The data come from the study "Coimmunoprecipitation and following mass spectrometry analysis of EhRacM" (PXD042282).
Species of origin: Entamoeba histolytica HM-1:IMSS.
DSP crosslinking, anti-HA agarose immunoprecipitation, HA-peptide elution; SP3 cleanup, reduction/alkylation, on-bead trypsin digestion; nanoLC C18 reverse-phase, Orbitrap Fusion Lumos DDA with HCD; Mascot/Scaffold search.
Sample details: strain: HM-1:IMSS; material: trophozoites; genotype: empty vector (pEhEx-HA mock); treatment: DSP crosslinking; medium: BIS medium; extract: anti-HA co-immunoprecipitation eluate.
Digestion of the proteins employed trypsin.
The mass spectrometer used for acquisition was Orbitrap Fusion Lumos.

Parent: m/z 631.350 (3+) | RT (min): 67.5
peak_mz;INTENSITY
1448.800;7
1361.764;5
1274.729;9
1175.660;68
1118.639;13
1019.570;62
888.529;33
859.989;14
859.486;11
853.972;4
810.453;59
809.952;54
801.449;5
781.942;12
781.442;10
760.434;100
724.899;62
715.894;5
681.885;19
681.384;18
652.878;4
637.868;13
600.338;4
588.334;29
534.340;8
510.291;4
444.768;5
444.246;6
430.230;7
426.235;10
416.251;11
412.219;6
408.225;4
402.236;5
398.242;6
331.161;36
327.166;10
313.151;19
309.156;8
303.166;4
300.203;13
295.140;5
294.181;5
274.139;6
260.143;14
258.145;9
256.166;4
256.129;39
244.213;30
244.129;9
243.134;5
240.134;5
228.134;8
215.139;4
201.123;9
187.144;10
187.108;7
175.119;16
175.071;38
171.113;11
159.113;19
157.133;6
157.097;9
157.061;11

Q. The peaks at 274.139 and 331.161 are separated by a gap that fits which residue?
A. The match is glycine (G): gap 57.022, residue mass 57.021.

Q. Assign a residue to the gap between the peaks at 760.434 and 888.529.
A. The observed gap, 128.095, agrees with the residue mass of lysine (K), 128.095.

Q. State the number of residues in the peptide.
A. It has 18 residues.

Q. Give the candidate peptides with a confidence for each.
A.
- SSVGISSVGVMKPEFIVR | 0.99

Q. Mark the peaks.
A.
b2-H2O	157.061
int(VG)	157.097
int(SV-CO)	159.113
int(GI)	171.113
b2	175.071
y1	175.119
int(SV)	187.108
int(IS)	201.123
int(GIS-H2O)	240.134
int(SVG)	244.129
b3-H2O	256.129
int(VGV)	256.166
int(GIS)	258.145
int(MK)	260.143
b3	274.139
a4	303.166
b4-H2O	313.151
b4	331.161
a5	416.251
b5-H2O	426.235
b5	444.246
y7²⁺	444.768
y8²⁺	510.291
y4	534.340
y10²⁺	588.334
y11²⁺	637.868
y12²⁺	681.384
y12²⁺ isotope	681.885
y13-H2O²⁺	715.894
y13²⁺	724.899
y6	760.434
y14²⁺	781.442
y14²⁺ isotope	781.942
y15²⁺	809.952
y15²⁺ isotope	810.453
y16²⁺	859.486
y16²⁺ isotope	859.989
y7	888.529
y8	1019.570
y9	1118.639
y10	1175.660
y11	1274.729
y12	1361.764
y13	1448.800

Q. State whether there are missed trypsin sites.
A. No missed cleavages.

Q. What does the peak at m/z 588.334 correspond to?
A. m/z 588.334 is y10²⁺: the last 10 residues (GVMKPEFIVR), charge 2+.